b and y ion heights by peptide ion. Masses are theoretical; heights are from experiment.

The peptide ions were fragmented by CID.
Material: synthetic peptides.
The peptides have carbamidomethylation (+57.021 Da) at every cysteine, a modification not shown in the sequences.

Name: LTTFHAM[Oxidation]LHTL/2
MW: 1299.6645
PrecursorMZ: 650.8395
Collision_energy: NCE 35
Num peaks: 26
215.139 4 b2
233.150 5 y2
316.187 2 b3
336.179 1 b6++
370.208 9 y3
419.716 9 y7++
463.255 4 b4
466.239 3 b8++
483.293 5 y4
493.250 15 y8++
534.768 62 b9++
543.774 42 y9++
585.292 100 b10++
594.298 49 y10++
600.314 21 b5
630.328 9 y5
671.351 8 b6
701.365 23 y6
818.387 8 b7
838.424 28 y7
931.471 15 b8
985.492 10 y8
1068.530 12 b9
1086.540 7 y9
1169.577 1 b10
1187.588 1 y10

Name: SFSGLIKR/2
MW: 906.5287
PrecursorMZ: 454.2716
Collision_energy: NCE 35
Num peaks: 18
175.119 9 y1
235.108 23 b2
265.195 1 y4++
293.705 5 y5++
303.214 11 y2
322.140 6 b3
337.221 68 y6++
367.216 1 b7++
379.161 1 b4
410.756 14 y7++
416.298 21 y3
492.245 3 b5
529.382 8 y4
586.404 33 y5
605.329 4 b6
673.436 100 y6
733.424 1 b7
820.504 1 y7

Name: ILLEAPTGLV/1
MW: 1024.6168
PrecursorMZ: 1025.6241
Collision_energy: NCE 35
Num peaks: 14
288.192 1 y3
340.259 1 b3
389.239 1 y4
469.302 1 b4
486.292 63 y5
540.339 5 b5
557.329 24 y6
637.392 3 b6
686.372 6 y7
738.440 5 b7
795.461 28 b8
799.456 9 y8
908.545 100 b9
912.540 1 y9

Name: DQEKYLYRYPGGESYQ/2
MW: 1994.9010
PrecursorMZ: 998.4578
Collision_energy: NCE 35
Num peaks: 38
310.140 4 y2
373.135 8 b3
397.172 2 y3
501.230 6 b4
526.214 1 y4
583.236 2 y5
610.273 1 y10++
630.306 1 b9++
640.257 4 y6
664.294 23 b5
666.815 1 y11++
678.833 2 b10++
707.344 1 b11++
735.854 4 b12++
737.310 88 y7
748.346 2 y12++
777.378 21 b6
800.376 25 b13++
812.394 33 y13++
843.892 28 b14++
876.915 17 y14++
900.373 48 y8
925.423 89 b15++
940.944 87 y15++
1056.474 67 y9
1096.542 48 b8
1219.538 80 y10
1259.605 100 b9
1332.622 64 y11
1356.658 11 b10
1413.680 13 b11
1470.701 5 b12
1495.685 63 y12
1599.744 8 b13
1623.780 6 y13
1686.776 3 b14
1752.823 2 y14
1849.839 5 b15

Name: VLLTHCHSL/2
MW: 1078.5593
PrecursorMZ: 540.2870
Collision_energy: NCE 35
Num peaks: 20
213.160 14 b2
219.134 10 y2
326.244 4 b3
327.145 7 y5++
356.193 5 y3
377.669 7 y6++
427.292 7 b4
431.224 15 b7++
434.211 36 y7++
474.740 100 b8++
490.753 23 y8++
516.224 25 y4
564.350 5 b5
653.282 11 y5
724.381 3 b6
754.330 19 y6
861.440 11 b7
867.414 23 y7
948.472 5 b8
980.498 1 y8

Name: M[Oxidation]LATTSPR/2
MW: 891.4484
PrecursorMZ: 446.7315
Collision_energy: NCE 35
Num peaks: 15
175.119 7 y1
261.127 65 b2
272.172 13 y2
281.153 1 y5++
332.164 44 b3
359.204 20 y3
373.214 4 y7++
433.212 29 b4
460.251 32 y4
534.259 6 b5
561.299 100 y5
621.291 6 b6
632.336 79 y6
718.344 2 b7
745.420 17 y7

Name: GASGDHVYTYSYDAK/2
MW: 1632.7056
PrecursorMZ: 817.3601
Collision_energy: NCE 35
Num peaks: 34
273.119 1 b4
333.177 6 y3
388.146 1 b5
394.172 1 b8++
424.195 1 y7++
496.240 9 y4
525.205 16 b6
526.228 3 b10++
555.261 1 y9++
569.744 1 b11++
583.272 16 y5
624.274 67 b7
651.275 1 b12++
681.304 3 y11++
708.789 2 b13++
709.815 9 y12++
744.307 8 b14++
746.336 18 y6
753.331 33 y13++
787.337 24 b8
788.849 7 y14++
847.383 27 y7
888.385 11 b9
1010.447 100 y8
1051.448 16 b10
1109.515 37 y9
1138.480 9 b11
1246.574 13 y10
1301.543 5 b12
1361.601 2 y11
1416.570 41 b13
1418.622 3 y12
1487.607 16 b14
1505.654 3 y13

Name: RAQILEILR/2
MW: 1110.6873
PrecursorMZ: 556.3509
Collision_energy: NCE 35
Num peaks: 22
175.119 26 y1
228.146 4 b2
235.148 1 b4++
265.668 1 y4++
288.203 4 y2
291.690 1 b5++
322.211 1 y5++
356.204 9 b3
356.211 9 b6++
401.287 55 y3
412.753 2 b7++
469.288 12 b4
469.295 12 b8++
530.330 8 y4
582.372 14 b5
643.414 13 y5
711.415 100 b6
756.498 11 y6
824.499 55 b7
884.556 14 y7
937.583 70 b8
955.594 33 y8

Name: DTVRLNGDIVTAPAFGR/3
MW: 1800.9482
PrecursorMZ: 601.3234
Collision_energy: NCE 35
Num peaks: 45
175.119 3 y1
190.108 1 y3++
217.082 1 b2
225.627 1 y4++
232.140 1 y2
274.153 17 y5++
293.171 1 b5++
309.672 2 y6++
316.150 2 b3
350.193 1 b6++
360.195 6 y7++
379.209 4 y3
409.730 9 y8++
436.217 3 b8++
450.246 3 y4
466.272 2 y9++
472.251 5 b4
492.759 19 b9++
523.785 6 y10++
542.293 41 b10++
547.299 100 y5
552.296 7 y11++
585.336 12 b5
592.817 33 b11++
609.317 1 y12++
618.336 19 y6
628.336 55 b12++
676.862 4 b13++
699.378 4 b6
712.381 6 b14++
719.383 49 y7
743.910 5 y14++
756.400 3 b7
785.915 6 b15++
793.444 5 y15++
814.426 6 b16++
818.452 12 y8
871.427 8 b8
931.536 1 y9
984.511 15 b9
1046.563 1 y10
1083.579 6 b10
1184.627 1 b11
1255.664 2 b12
1423.754 1 b14

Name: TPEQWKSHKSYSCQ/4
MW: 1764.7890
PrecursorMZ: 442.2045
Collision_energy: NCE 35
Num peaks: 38
147.076 4 y1
199.108 1 b2
307.107 1 y2
328.150 1 b3
332.163 1 b8+++
374.861 2 b9+++
385.695 1 b6++
386.668 1 y6++
394.139 3 y3
403.872 3 b10+++
429.211 4 b7++
437.536 1 y10+++
455.198 1 y7++
456.209 1 b4
458.226 4 b11+++
480.223 1 y11+++
487.237 11 b12+++
497.741 2 b8++
498.714 1 y8++
523.237 2 y12+++
540.581 100 b13+++
555.588 16 y13+++
557.202 1 y4
561.788 1 b9++
605.304 1 b10++
642.288 1 b5
644.234 1 y5
655.801 1 y10++
686.836 1 b11++
719.830 1 y11++
730.352 1 b12++
770.383 1 b6
772.329 1 y6
784.352 1 y12++
810.367 1 b13++
857.415 1 b7
994.474 1 b8
1122.569 1 b9

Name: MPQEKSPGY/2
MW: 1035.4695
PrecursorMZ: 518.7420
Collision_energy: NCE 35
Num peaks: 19
182.081 2 y1
229.101 2 b2
239.103 1 y2
336.155 12 y3
357.159 3 b3
399.694 1 b7++
404.695 9 y7++
423.187 4 y4
428.205 3 b8++
453.222 100 y8++
486.202 5 b4
551.282 7 y5
614.297 4 b5
680.325 9 y6
701.329 7 b6
798.381 1 b7
808.384 11 y7
855.403 2 b8
905.436 10 y8